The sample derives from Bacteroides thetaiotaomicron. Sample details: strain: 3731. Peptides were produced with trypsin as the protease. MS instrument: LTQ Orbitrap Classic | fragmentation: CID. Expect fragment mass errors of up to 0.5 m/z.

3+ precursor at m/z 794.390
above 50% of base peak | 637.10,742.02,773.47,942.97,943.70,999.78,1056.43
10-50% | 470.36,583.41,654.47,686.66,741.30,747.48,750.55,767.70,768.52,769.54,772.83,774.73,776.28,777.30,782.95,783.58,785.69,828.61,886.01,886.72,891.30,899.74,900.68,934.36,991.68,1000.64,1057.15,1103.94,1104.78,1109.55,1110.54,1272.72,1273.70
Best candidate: AAQLLNDM[+15.9949]HVPFEMNALSAHR
Confidence: 99%
Modifications: oxidation on M8; Molecular formula: C102H161N31O31S2; Monoisotopic mass: 2380.1416 Da; Share of listed intensity explained: 58%; Bond coverage: 14 of 20; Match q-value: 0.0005; Organism: Bacteroides thetaiotaomicron; Residues whose order the peaks leave open: M8-H9, P11-E13, S18-H20
Fragment ions: 470.36 (y4) | 583.41 (y5) | 637.10 (y11(2+)) | 654.47 (y6) | 686.66 (y12(2+)) | 742.02 (b13(2+)) | 747.48 (y19(3+)) | 750.55 (y7-H2O) | 768.52 (y7) | 769.54 (y7 M+1) | 828.61 (y14(2+)) | 886.01 (y15(2+)) | 899.74 (b16(2+) or y8) | 942.97 (y16(2+)) | 999.78 (y17(2+)) | 1056.43 (y18(2+)) | 1103.94 (b20(2+)) | 1109.55 (b10) | 1110.54 (b10 M+1) | 1272.72 (y11) | 1273.70 (y11 M+1)